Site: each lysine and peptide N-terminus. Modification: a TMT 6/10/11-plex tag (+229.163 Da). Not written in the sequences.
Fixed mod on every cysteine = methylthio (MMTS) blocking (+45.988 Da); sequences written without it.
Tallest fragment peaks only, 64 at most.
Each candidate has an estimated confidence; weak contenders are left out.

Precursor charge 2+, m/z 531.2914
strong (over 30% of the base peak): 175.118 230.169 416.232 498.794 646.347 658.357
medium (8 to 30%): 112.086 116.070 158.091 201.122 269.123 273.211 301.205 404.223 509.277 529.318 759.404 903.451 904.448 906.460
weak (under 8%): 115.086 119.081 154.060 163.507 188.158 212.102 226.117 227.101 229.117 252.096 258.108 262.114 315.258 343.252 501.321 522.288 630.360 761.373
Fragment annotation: [(175.12, "y1 +R"), (404.22, "y3 +TQ"), (646.35, "y5 +LE"), (761.37, "y6 +D"), (301.21, "b1 +A"), (416.23, "b2 +D"), (529.32, "b3 +L"), (658.36, "b4 +E"), (759.40, "b5 +T"), (158.09, "y1-NH3"), (273.21, "a1"), (501.32, "a3"), (630.36, "a4"), (522.29, "prec-H2O^2"), (201.12, "int(DL-CO)"), (229.12, "int(DL)"), (112.09, "imm R-NH3"), (230.17, "tag ion")]
Proposed sequence: ADLETQR (prob. 0.99)
PTMs: only the fixed ones
Monoisotopic mass: 1060.5716 Da
Mass error: -3.1 ppm
Share of listed intensity explained: 68%
Cleavages seen: 6 of 6
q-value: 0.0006

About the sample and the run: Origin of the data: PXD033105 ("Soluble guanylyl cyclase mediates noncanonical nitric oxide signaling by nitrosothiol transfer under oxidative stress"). The study covers Mus musculus and Rattus norvegicus. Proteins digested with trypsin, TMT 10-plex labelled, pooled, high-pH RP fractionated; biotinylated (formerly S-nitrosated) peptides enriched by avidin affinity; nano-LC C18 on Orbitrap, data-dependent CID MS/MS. Protease for the digest: trypsin. The instrument was Q Exactive HF.